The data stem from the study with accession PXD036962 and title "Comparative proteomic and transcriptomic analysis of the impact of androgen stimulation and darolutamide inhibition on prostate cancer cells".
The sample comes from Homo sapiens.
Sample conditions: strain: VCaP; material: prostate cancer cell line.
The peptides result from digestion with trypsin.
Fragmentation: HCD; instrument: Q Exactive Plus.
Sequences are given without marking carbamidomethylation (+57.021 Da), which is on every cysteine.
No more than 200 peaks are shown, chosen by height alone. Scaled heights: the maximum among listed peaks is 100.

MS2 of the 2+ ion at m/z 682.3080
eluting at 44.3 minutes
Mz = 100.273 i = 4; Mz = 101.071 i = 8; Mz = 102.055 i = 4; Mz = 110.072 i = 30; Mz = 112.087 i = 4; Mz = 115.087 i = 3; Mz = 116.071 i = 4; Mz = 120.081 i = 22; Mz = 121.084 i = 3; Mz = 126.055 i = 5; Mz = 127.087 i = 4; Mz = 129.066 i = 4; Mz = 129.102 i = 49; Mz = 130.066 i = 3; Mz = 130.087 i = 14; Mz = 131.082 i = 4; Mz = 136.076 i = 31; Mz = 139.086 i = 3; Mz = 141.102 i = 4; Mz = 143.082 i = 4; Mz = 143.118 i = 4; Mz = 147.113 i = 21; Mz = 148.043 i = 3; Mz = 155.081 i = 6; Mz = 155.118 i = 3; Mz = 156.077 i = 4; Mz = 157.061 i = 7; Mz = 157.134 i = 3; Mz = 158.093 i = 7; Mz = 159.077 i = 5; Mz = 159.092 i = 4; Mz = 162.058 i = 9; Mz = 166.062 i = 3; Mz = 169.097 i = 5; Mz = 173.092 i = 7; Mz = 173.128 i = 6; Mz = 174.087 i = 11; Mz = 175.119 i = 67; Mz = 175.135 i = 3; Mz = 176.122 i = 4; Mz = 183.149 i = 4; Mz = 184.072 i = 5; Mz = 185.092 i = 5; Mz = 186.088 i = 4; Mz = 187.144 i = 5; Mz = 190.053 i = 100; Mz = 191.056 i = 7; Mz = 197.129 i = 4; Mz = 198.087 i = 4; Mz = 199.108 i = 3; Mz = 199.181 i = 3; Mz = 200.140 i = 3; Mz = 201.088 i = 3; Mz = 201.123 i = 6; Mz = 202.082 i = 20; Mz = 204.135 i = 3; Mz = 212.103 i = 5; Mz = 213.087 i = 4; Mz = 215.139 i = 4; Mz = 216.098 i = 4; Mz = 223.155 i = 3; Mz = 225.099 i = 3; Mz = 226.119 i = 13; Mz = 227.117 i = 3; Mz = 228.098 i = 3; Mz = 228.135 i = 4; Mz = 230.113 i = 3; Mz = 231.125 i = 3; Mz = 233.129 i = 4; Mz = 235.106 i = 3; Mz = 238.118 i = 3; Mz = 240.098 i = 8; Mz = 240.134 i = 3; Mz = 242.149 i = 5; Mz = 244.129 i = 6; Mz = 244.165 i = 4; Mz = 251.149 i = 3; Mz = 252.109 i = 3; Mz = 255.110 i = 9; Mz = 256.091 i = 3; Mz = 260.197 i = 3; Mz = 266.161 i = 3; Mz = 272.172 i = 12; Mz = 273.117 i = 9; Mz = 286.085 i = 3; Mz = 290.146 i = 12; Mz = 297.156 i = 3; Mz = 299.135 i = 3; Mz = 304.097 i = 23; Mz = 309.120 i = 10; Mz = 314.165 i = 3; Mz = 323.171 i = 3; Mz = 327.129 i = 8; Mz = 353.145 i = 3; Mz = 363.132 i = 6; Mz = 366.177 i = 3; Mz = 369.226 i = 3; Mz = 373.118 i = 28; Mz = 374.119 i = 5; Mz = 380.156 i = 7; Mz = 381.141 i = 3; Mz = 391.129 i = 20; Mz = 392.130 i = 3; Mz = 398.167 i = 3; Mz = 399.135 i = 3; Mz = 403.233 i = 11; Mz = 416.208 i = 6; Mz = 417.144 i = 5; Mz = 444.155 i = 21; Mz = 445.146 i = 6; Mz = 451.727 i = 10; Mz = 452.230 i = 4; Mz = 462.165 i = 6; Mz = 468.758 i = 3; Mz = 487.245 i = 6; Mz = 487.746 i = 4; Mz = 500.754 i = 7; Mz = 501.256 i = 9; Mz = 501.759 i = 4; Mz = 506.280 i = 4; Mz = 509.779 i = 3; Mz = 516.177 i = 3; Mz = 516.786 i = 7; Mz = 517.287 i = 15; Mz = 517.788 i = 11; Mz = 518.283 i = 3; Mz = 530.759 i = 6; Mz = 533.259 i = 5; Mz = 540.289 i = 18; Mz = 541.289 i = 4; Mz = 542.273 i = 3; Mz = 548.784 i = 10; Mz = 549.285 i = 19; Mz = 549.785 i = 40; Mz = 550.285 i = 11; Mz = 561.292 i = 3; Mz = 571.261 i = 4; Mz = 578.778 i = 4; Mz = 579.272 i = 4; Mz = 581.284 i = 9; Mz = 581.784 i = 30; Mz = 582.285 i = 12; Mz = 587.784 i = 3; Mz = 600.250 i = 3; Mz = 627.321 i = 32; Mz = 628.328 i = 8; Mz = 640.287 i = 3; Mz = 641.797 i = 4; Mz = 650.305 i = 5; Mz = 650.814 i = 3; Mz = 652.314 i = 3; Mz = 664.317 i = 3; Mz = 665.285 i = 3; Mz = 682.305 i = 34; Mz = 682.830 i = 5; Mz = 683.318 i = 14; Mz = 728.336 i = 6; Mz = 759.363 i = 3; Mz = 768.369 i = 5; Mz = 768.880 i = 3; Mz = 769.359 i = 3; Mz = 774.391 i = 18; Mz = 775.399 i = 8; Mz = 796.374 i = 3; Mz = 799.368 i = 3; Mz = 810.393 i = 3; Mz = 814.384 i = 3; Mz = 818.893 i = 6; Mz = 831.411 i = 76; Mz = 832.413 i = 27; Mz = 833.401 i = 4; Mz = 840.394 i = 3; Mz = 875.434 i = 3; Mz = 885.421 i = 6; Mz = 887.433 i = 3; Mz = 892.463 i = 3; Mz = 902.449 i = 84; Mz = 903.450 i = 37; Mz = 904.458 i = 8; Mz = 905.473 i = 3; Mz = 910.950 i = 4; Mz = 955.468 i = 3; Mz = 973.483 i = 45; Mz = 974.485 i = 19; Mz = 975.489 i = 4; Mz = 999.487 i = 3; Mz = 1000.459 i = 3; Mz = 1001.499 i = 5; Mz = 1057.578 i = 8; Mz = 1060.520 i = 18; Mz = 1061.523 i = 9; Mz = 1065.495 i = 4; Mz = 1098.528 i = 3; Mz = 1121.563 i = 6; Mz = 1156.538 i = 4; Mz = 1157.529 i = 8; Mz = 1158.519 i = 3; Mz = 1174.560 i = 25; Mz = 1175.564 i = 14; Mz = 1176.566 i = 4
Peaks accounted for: 175.12 y1 | 290.15 y2 | 403.23 y3 | 540.29 y4 | 627.32 y5 | 774.39 y6 | 831.41 y7 | 416.21 y7(2+) | 902.45 y8 | 451.73 y8(2+) | 973.48 y9 | 487.25 y9(2+) | 1060.52 y10 | 530.76 y10(2+) | 1174.56 y11 | 587.78 y11(2+) | 190.05 b1 | 304.10 b2 | 391.13 b3 | 462.17 b4 | 158.09 y1-NH3 | 273.12 y2-NH3 | 814.38 y7-NH3 | 885.42 y8-NH3 | 955.47 y9-H2O | 1157.53 y11-NH3 | 578.78 y11-H2O(2+) | 579.27 y11-NH3(2+) | 240.10 b2-CH4SO | 286.09 b2-H2O | 327.13 b3-CH4SO | 373.12 b3-H2O | 398.17 b4-CH4SO | 444.16 b4-H2O | 516.18 b5-NH3 | 162.06 a1 | 363.13 a3 | 650.31 prec-CH4SO(2+) | 682.31 prec(2+) | 101.07 internal AG-CO | 115.09 internal AA-CO | 129.07 internal AG | 131.08 internal SA-CO | 143.08 internal AA | 159.08 internal SA | 174.09 internal NS-CO | 184.07 internal NS-H2O | 202.08 internal NS | 212.10 internal SAA-H2O | 223.16 internal HL-CO | 225.10 internal SH | 230.11 internal SAA | 235.11 internal FS | 251.15 internal HL | 366.18 internal HLD | 110.07 imm H | 112.09 imm R-NH3 | 120.08 imm F | 121.08 imm F 13C | 176.12 y1 13C | 191.06 b1 13C | 374.12 b3-H2O 13C | 392.13 b3 13C | 452.23 y8(2+) 13C | 487.75 y9(2+) 13C | 541.29 y4 13C | 628.33 y5 13C | 775.40 y6 13C | 832.41 y7 13C | 903.45 y8 13C | 904.46 y8 13C2 | 974.49 y9 13C | 975.49 y9 13C2 | 1061.52 y10 13C | 1175.56 y11 13C | 1176.57 y11 13C2
Proposed peptide: [+42.0106]-M[+15.9949]NSAAGFSHLDR (secure, 99%)
Formula: C56H86N18O20S
Mass error: +2.1 ppm
Intensity explained: 59%
Organism: Homo sapiens
Measured neutral mass: 1362.601 Da